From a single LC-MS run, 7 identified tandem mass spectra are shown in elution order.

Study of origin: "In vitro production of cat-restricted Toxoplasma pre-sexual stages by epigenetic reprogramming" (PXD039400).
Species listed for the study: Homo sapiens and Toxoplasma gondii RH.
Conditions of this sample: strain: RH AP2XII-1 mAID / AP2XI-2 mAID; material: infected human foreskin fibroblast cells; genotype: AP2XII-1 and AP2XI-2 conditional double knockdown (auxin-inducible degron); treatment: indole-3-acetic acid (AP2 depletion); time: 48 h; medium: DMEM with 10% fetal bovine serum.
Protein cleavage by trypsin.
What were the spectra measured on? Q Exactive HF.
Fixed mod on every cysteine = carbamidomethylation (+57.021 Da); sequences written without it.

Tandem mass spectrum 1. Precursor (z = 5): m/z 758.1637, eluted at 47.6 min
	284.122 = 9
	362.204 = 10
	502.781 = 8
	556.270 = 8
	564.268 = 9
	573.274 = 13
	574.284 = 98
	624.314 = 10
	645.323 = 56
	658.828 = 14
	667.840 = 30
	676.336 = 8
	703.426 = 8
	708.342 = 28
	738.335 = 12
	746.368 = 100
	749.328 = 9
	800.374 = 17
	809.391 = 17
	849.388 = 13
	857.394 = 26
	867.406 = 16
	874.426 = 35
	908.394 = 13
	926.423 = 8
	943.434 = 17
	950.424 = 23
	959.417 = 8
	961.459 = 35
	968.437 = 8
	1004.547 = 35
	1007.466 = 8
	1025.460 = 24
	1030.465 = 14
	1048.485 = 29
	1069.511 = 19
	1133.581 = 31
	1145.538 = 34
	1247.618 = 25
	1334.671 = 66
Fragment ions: y3 +SQK at 362.204, y5 +PD at 574.284, y6 +A at 645.323, y7 +T at 746.368, y8 +Q at 874.426, y9 +S at 961.459, y10 +S at 1048.485, y11 +P at 1145.538, y11²⁺ at 573.274, b6 at 703.426, b9 +TAE at 1004.547, b9²⁺ at 502.781, b10 +E at 1133.581, b11 +N at 1247.618, b11²⁺ at 624.314, b12 +S at 1334.671, b12²⁺ at 667.840, b15²⁺ +PGE at 809.391, y5-H2O at 556.270, y8-NH3 at 857.394, y9-H2O at 943.434, y10-H2O at 1030.465, y11-H2O²⁺ at 564.268, b12-H2O²⁺ at 658.828, int(PGE) at 284.122
Putative IDs:
* KHPVLQTAEENSPGEPQTHTSSQTGPSSQTAPDSQK [fairly confident]
Calculated monoisotopic mass: 3785.7729 Da | Bonds covered: 14 of 35 | Protein: Family A protein (TGRH88_065510, A0A7J6JX15) | Protein positions: 272-307 | Protein's organism: Toxoplasma gondii | Order taken from the database: K1-Q6, T7-E9, P13-E15, P16-G25, P32-D33, S34-K36

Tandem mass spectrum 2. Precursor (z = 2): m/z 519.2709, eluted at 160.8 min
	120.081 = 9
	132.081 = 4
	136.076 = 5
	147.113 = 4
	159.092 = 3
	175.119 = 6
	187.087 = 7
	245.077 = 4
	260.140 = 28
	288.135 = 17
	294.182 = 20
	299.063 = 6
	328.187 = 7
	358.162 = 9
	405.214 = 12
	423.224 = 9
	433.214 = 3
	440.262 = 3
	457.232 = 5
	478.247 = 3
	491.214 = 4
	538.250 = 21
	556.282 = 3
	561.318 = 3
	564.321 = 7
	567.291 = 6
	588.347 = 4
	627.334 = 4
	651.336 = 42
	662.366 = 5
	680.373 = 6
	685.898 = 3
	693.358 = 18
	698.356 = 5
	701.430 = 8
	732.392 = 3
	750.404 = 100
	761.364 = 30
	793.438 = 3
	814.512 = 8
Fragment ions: y1 +K at 147.113, y2 +F at 294.182, y3 +E at 423.224, y4 +D at 538.250, y5 +L at 651.336, y6 +V at 750.404, b2 +TW at 288.135, y3-H2O at 405.214, y6-H2O at 732.392, a2 at 260.140, int(DE) at 245.077, int(VLD) at 328.187, int(LDE) at 358.162, int(VLDE) at 457.232, immonium F at 120.081, immonium W at 159.092
Putative IDs:
* TWVLDEFK [confident]
Calculated monoisotopic mass: 1036.5229 Da | Bonds covered: 6 of 7 | Protein: RNA helicase (BN1205_060670, B9PVZ6) | Protein positions: 415-422 | Protein's organism: Toxoplasma gondii | Order taken from the database: T1-W2

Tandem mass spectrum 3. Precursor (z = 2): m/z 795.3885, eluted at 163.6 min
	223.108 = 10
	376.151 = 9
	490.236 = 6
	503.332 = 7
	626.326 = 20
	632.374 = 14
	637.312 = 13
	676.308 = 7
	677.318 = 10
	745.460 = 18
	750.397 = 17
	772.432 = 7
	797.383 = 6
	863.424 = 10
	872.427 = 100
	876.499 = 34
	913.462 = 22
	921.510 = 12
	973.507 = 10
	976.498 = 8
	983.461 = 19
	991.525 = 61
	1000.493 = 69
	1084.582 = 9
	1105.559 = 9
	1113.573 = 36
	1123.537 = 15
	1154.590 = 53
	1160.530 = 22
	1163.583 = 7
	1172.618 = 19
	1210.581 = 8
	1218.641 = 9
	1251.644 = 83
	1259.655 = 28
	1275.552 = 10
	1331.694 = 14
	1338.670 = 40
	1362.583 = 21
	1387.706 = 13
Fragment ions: y5 at 676.308, y7 +PV at 872.427, y8 +Q at 1000.493, y9 +L at 1113.573, y11 +AF at 1331.694, y8-NH3 at 983.461, b7-H2O at 797.383
Putative IDs:
* EEAFLQPVWAEDR [fairly confident]
Calculated monoisotopic mass: 1588.7522 Da | Bonds covered: 5 of 12 | Protein: Histone arginine methyltransferase PRMT3 (BN1205_056120, B9QIS1) | Protein positions: 240-252 | Protein's organism: Toxoplasma gondii | Order taken from the database: A3-F4, P7-V8, W9-R13
Another precursor seems to contribute: SYSPYDMLESIRK (2+), giving y4 at 503.332, y5 at 632.374, y6 at 745.460, y7 at 876.499, y8 at 991.525, y9 at 1154.590, y10 at 1251.644, y11 at 1338.670

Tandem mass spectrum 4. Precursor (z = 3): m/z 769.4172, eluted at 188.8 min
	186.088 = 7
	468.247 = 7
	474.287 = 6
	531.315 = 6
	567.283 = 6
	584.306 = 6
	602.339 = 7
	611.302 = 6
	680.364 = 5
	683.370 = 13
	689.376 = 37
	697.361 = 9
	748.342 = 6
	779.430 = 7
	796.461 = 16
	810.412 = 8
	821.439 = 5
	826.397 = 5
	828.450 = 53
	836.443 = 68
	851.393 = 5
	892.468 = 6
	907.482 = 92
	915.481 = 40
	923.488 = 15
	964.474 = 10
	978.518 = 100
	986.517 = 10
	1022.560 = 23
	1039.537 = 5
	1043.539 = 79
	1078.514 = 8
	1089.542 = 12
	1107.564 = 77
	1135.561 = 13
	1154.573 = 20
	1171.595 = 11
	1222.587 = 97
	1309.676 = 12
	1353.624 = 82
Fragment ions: y5 at 531.315, y8 +PAE at 828.450, y9 +S at 915.481, y10 +A at 986.517, y11 +G at 1043.539, y12 +Q at 1171.595, b7 at 683.370, b8 +L at 796.461, b10 +PE at 1022.560, y12-NH3 at 1154.573, b8-NH3 at 779.430, int(PELQ) at 468.247, int(PAEIAE) at 611.302
Putative IDs:
* LVAANVDLPELQGASPAEIAEAK [fairly confident]
Calculated monoisotopic mass: 2305.2165 Da | Bonds covered: 9 of 22 | Protein: Inosine triphosphate pyrophosphatase (BN1205_047150, B9QFY1) | Protein positions: 45-67 | Protein's organism: Toxoplasma gondii | Order taken from the database: L1-D7, P9-E10, P16-E18, I19-K23
Another precursor seems to contribute: GQMDEAAFSQWLR (2+), giving b2 at 186.088, y3 at 474.287, y4 at 602.339, y5 at 689.376, y6 at 836.443, y7 at 907.482, y8 at 978.518, y9 at 1107.564, y10 at 1222.587, y11 at 1353.624

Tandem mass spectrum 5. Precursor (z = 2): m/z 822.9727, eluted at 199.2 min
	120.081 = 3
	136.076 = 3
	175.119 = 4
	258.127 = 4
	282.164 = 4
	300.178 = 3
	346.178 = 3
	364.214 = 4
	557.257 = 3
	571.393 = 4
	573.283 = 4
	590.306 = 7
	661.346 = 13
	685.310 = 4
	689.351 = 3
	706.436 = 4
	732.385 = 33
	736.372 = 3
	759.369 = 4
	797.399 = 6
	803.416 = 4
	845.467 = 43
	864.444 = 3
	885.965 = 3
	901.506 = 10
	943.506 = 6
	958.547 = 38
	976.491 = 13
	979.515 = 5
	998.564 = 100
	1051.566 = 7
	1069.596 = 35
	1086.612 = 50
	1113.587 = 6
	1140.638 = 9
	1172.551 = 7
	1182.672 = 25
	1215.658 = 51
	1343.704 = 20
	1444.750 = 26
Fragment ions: y1 +R at 175.119, y5 at 571.393, y9 at 901.506, y10 +P at 998.564, y11 +A at 1069.596, y12 +L at 1182.672, b3-H2O at 346.178, immonium Y at 136.076
Putative IDs:
* LYSVLAPGASDVALLR [fairly confident]
Calculated monoisotopic mass: 1643.9247 Da | Bonds covered: 6 of 15 | Protein: Uncharacterized protein (BN1205_049170, V4ZD26) | Protein positions: 427-442 | Protein's organism: Toxoplasma gondii | Order taken from the database: L1-V4, G8-D11, V12-L15

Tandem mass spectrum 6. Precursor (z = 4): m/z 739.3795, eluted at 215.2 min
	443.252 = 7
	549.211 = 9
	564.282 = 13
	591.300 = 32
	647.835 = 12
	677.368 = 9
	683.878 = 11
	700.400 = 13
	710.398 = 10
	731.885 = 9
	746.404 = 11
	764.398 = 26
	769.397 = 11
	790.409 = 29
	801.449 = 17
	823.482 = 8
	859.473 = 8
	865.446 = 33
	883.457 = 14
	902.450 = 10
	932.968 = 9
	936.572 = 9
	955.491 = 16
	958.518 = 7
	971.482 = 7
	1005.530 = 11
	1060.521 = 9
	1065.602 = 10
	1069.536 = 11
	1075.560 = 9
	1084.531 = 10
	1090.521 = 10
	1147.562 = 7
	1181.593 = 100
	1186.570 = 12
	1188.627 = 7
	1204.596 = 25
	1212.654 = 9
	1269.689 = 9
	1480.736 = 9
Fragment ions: y6 at 769.397, y8 +SV at 955.491, y9 +E at 1084.531, y10 +P at 1181.593, y10²⁺ at 591.300, y11²⁺ +L at 647.835, y13 +GE at 1480.736, y14²⁺ +V at 790.409, y16²⁺ +SV at 883.457, b4 at 443.252, b10 at 1090.521, int(PGCYA) at 549.211
Putative IDs:
* LTEVVPGCYAVSVVGELPESVKDDVHR [fairly confident]
Calculated monoisotopic mass: 2953.4855 Da | Bonds covered: 10 of 26 | Protein: Transcription elongation factor SPT4 (BN1205_073370, B9PKI4) | Protein positions: 114-140 | Protein's organism: Toxoplasma gondii | Order taken from the database: L1-V4, V5-A10, S12-V13, G15-E16, S20-V21, K22-R27

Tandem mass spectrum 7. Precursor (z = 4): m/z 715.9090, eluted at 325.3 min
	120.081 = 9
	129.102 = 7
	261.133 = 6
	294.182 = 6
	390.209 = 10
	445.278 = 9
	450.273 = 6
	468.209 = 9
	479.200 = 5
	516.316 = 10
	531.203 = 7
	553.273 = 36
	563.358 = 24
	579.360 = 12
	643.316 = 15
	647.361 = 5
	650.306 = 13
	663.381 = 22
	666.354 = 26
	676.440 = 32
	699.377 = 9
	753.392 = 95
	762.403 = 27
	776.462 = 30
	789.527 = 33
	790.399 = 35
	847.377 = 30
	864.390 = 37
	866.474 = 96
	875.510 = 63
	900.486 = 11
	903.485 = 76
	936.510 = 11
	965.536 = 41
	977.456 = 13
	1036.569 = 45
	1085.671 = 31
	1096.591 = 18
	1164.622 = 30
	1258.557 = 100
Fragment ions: y4 at 445.278, y5 +A at 516.316, y6 +F at 663.381, y7 +I at 776.462, y10 +PLV at 1085.671, b6 at 790.399, b7 +I at 903.485, y1-H2O at 129.102, b19-NH3²⁺ at 1164.622, a6 at 762.403, immonium F at 120.081
Putative IDs:
* QRPNFFIKPYIFHSPLVIFALQGK [fairly confident]
Calculated monoisotopic mass: 2859.5952 Da | Bonds covered: 7 of 23 | Order taken from the database: Q1-F6, K8-S14, P15-V17, L21-K24